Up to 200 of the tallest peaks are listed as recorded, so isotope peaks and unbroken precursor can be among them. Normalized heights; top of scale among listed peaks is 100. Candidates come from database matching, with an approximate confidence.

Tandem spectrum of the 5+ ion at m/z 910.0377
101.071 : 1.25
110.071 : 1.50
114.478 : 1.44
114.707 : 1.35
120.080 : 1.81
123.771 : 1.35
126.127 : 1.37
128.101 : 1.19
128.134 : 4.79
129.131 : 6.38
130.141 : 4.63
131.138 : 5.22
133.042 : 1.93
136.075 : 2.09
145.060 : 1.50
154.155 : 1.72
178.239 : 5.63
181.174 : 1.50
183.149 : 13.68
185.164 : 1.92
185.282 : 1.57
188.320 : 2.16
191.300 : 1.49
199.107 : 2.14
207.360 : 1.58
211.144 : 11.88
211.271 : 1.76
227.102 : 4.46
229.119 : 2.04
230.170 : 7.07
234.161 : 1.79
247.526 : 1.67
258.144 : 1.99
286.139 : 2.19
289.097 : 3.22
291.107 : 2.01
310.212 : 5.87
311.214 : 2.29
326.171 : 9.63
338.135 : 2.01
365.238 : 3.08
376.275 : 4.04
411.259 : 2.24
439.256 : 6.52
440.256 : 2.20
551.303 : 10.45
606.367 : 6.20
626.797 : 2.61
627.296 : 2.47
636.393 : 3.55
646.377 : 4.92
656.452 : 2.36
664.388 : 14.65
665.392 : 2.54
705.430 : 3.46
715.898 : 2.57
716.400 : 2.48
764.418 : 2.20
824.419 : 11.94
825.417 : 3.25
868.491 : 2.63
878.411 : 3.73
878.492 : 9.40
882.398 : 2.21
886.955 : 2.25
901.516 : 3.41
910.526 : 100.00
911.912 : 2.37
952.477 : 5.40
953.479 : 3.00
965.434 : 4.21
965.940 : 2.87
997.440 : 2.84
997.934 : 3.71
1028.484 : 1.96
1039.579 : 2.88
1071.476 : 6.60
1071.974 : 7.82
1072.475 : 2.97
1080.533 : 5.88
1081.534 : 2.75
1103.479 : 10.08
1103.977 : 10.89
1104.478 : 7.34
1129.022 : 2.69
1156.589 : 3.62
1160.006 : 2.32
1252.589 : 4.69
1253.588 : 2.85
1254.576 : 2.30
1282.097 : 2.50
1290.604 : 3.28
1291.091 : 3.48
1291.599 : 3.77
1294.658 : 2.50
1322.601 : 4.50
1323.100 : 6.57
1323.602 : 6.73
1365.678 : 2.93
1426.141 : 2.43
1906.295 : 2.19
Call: [TMT6plex]-YASIC[Carbamidomethyl]QQN[Deamidated]GLVPIVEPEVLPDGDHDM[Oxidation]EHC[Carbamidomethyl]QYVTEK[TMT6plex], 90%
Modifications: a TMT 6/10/11-plex tag on the N-terminus, carbamidomethylation on C5, deamidation on N8, oxidation on M26, carbamidomethylation on C29 and a TMT 6/10/11-plex tag on K35; Formula: C191[13C]8H307N47[15N]2O66S3; Mass error: -0.5 ppm; Share of listed intensity explained: 53%; From protein: Fructose-bisphosphate aldolase (ALDOB, A0ABI7WN22); Position in protein: 202-236; Protein's organism: Felis catus; Stretches of unproven order: Y1-S3, N8-G9, V11-E15, P16-V18, P20-D21, G22-H28, C29-Q30, T33-E34
Annotated peaks: 664.388 = b4, 824.419 = b5, 1103.977 = y16 2+ isotope, 551.303 = b3, 1103.479 = y16 2+, 326.171 = internal VEP, 1071.974 = y16-CH4SO 2+ isotope, 1104.478 = y16 2+ 2nd isotope, 230.170 = tag ion, 1323.602 = y20 2+ 2nd isotope, 1071.476 = y16-CH4SO 2+, 1323.100 = y20 2+ isotope, 439.256 = internal PIVE, 129.131 = reporter, 606.367 = y3, 1080.533 = b7, 310.212 = internal LVP, 952.477 = b6, 131.138 = reporter, 646.377 = b4-H2O, 128.134 = reporter, 1252.589 = b9, 130.141 = reporter, 1322.601 = y20 2+, 965.434 = y14-CH4SO 2+, 376.275 = y1, 1291.599 = y20-CH4SO 2+ 2nd isotope, 997.934 = y14 2+ isotope, 1156.589 = y7, 636.393 = a4, 1291.091 = y20-CH4SO 2+ isotope, 705.430 = y4, 1290.604 = y20-CH4SO 2+, 825.417 = b5 isotope, 365.238 = a1, 953.479 = b6 isotope, 1072.475 = y16-CH4SO 2+ 2nd isotope, 1365.678 = b10, 965.940 = y14-CH4SO 2+ isotope, 1253.588 = b9 isotope, 997.440 = y14 2+, 1081.534 = b7 isotope, 868.491 = y5, 665.392 = b4 isotope, 1160.006 = y17 2+, 1254.576 = b9 2nd isotope, 311.214 = internal LVP isotope, 440.256 = internal PIVE isotope, 286.139 = internal N[Deamidated]GL, 136.075 = Y immonium, 133.042 = C(cam) immonium, 110.071 = H immonium, 126.127 = reporter, 101.071 = Q immonium

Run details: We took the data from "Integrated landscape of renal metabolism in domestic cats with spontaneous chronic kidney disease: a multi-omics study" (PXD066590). Species: Felis catus. Sample details: material: kidney cortex. The proteins were cleaved with trypsin. These spectra were measured on Orbitrap Fusion Lumos.